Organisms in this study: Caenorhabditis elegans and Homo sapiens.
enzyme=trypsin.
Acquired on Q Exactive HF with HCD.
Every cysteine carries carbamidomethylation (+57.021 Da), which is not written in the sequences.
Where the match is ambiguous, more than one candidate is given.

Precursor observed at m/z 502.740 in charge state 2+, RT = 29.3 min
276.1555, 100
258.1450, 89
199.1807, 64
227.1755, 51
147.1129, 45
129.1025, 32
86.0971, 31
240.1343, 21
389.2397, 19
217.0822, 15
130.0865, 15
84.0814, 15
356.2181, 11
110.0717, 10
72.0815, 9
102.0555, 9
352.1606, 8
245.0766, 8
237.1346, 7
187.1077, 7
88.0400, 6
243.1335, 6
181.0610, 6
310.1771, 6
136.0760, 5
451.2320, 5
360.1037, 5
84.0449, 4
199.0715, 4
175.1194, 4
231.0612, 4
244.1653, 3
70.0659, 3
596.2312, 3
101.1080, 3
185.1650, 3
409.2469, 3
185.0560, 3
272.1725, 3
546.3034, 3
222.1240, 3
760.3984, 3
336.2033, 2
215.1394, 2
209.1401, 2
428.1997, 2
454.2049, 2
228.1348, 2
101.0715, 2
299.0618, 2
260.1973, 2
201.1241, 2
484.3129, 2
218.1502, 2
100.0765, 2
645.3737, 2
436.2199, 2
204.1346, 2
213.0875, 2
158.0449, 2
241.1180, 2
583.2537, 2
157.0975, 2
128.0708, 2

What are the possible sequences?
DEDVHVYK
Chance of being right: 0.99

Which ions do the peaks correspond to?
  72.0815 imm(V)
  84.0449 imm(E-H2O)
  84.0814 imm(K-NH3)
  88.0400 a1
  101.1080 imm(K)
  102.0555 imm(E)
  110.0717 imm(H)
  129.1025 y1-H2O
  130.0865 y1-NH3
  136.0760 imm(Y)
  147.1129 y1
  217.0822 a2
  245.0766 b2
  310.1771 y2
  336.2033 int(VHV)
  352.1606 int(DVH)
  360.1037 b3
  409.2469 y3
  436.2199 y7-H2O 2+
  451.2320 int(DVHV)
  546.3034 y4
  596.2312 b5
  645.3737 y5
  760.3984 y6

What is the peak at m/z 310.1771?
At m/z 310.1771: y2, corresponding to the last 2 residues (YK), charge 1+.